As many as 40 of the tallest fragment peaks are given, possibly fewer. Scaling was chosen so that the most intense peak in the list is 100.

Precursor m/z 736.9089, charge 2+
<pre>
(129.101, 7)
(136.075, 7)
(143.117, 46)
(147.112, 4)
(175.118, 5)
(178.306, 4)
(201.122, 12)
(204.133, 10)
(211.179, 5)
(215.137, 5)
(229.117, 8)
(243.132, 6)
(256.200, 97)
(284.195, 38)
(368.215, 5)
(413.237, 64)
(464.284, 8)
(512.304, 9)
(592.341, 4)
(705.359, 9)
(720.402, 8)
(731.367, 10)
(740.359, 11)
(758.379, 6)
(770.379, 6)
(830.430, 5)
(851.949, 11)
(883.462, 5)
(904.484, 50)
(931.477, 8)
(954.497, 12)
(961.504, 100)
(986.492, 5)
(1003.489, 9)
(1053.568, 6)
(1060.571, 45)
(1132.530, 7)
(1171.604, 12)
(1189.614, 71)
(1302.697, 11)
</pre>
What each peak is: y1 +K 147.112; y2 +G 204.133; y4 +FL 464.284; y5 +Q 592.341; y7 +GA 720.402; y9 +PS 904.484; y10 +G 961.504; y11 +V 1060.571; y12 +E 1189.614; y13 +I 1302.697; b2 +[Carbamidomethyl]-LI 284.195; b3 +E 413.237; b4 +V 512.304; y1-18 129.101; y12-18 1171.604; a1 143.117; a2 256.200; internal-EV-28 201.122; internal-IE-28 215.137; internal-EV 229.117; internal-IE 243.132
Call: [Carbamidomethyl]-LIEVGPSGAQFLGK
Reliability: favoured, 75%
Alternatives: n/a
Neutral mass: 1471.803 Da

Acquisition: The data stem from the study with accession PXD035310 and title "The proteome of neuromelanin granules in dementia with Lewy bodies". Species: Homo sapiens. Digestion was done with trypsin. Note that the data were acquired on Orbitrap Fusion Lumos with HCD fragmentation.